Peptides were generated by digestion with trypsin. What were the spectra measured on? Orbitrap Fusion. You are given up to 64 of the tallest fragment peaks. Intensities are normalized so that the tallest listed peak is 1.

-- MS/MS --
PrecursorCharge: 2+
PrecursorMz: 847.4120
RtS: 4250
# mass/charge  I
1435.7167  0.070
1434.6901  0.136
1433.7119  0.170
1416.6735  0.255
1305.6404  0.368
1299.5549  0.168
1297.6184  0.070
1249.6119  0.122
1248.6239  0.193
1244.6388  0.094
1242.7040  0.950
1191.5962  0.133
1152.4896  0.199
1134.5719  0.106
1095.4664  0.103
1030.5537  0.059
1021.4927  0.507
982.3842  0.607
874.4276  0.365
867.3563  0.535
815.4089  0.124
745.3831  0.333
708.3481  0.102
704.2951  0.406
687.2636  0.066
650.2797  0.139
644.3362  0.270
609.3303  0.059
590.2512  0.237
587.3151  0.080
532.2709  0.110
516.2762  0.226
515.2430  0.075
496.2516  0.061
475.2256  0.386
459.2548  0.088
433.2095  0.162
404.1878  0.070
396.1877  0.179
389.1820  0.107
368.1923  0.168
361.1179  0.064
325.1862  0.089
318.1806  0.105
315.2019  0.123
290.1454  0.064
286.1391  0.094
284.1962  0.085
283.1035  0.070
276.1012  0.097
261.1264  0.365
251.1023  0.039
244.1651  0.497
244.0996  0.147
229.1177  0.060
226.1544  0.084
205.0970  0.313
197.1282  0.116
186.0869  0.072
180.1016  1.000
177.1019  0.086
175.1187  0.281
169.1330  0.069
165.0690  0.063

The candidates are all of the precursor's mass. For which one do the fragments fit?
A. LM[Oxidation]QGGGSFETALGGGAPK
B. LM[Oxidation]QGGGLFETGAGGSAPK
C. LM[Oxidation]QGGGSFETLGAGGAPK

Chosen: B (LM[Oxidation]QGGGLFETGAGGSAPK).

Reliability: very strong, 99%
Interpreted peaks:
| m/z | ion |
|---|---|
| 244.1651 | y(2) +PK |
| 315.2019 | y(3) +A |
| 459.2548 | y(5) +GS |
| 516.2762 | y(6) +G |
| 587.3151 | y(7) +A |
| 644.3362 | y(8) +G |
| 745.3831 | y(9) +T |
| 874.4276 | y(10) +E |
| 1021.4927 | y(11) +F |
| 1134.5719 | y(12) +L |
| 1191.5962 | y(13) +G |
| 1248.6239 | y(14) +G |
| 1305.6404 | y(15) +G |
| 1433.7119 | y(16) +Q |
| 261.1264 | b(2) +LM[Oxidation] |
| 389.1820 | b(3) +Q |
| 226.1544 | y(2)-H2O |
| 1416.6735 | y(16)-NH3 |
| 708.3481 | y(16)-H2O++ |
| 197.1282 | b(2)-CH4SO |
| 325.1862 | b(3)-CH4SO |
| 496.2516 | b(6)-CH4SO |
| 609.3303 | b(7)-CH4SO |
| 815.4089 | precursor-CH4SO++ |
| 186.0869 | int GAG |
| 318.1806 | int GLF |